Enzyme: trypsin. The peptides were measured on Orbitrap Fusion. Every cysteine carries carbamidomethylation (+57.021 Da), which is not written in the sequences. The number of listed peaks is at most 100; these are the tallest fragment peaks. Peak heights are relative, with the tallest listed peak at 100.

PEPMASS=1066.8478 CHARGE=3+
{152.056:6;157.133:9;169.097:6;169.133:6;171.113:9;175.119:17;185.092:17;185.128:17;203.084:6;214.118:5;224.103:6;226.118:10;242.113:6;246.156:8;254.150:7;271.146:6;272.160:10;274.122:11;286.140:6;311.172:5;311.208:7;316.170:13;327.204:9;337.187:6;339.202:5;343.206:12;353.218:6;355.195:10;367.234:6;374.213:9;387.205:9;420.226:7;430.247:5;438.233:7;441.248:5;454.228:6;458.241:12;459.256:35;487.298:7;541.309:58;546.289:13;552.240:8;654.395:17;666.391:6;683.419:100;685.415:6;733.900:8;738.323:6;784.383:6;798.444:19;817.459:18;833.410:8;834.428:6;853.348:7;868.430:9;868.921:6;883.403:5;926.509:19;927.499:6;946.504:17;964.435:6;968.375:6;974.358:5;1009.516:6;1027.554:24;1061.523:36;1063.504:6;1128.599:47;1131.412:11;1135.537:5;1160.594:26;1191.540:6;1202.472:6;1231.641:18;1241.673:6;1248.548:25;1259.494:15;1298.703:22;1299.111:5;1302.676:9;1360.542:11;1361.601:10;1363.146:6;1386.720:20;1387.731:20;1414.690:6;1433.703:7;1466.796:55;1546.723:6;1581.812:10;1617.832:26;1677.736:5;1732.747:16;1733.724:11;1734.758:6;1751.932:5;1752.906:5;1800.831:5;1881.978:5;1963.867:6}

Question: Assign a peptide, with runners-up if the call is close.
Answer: LGTTTGAYDDWHEGLDPAGITTQDPVLQAR (prob. 0.99)

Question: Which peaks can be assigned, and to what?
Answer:
175.119	y1
246.156	y2
374.213	y3
487.298	y4
683.419	y6
798.444	y7
926.509	y8
1027.554	y9
1128.599	y10
1241.673	y11
1298.703	y12
1466.796	y14
733.900	y14(2+)
1581.812	y15
1751.932	y17
1009.516	y19(2+)
1299.111	y23(2+)
1363.146	y25(2+)
171.113	b2
272.160	b3
1732.747	b16
666.391	y6-NH3
254.150	b3-H2O
355.195	b4-H2O
226.118	internal-PAG
286.140	internal-GLD
339.202	internal-PAGI